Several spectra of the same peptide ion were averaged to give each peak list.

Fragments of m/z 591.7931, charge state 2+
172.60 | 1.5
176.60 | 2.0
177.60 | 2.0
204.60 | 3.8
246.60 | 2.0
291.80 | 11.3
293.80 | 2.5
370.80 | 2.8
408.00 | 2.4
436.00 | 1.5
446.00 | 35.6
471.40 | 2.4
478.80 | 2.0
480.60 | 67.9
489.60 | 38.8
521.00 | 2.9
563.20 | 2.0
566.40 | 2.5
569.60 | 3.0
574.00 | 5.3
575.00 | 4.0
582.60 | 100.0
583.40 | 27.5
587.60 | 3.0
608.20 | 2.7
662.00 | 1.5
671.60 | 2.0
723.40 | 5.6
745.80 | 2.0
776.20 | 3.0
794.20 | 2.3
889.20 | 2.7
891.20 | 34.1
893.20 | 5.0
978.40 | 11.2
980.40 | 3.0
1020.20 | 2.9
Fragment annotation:
| m/z | ion |
|---|---|
| 291.80 | b3 |
| 293.80 | y2 |
| 370.80 | b4-H2O |
| 408.00 | y3 |
| 446.00 | y8²⁺ |
| 480.60 | y9-H2O²⁺ |
| 489.60 | y9²⁺ |
| 521.00 | y4 |
| 563.20 | y10²⁺ |
| 582.60 | parent-H2O²⁺ |
| 608.20 | y5 |
| 662.00 | b7 |
| 776.20 | y7-H2O |
| 794.20 | y7 |
| 889.20 | b9 |
| 891.20 | y8 |
| 978.40 | y9 |
ID: GFSPADSLNFK
Match probability: 99%
Share of listed intensity explained: 80%
Cleavages seen: 8 of 10
Order not fixed by the main ion series: A5-D6, F10-K11

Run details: Sample source (organism): Danio rerio. Precursors were fragmented using CID. Fragment tolerance: 0.5 m/z.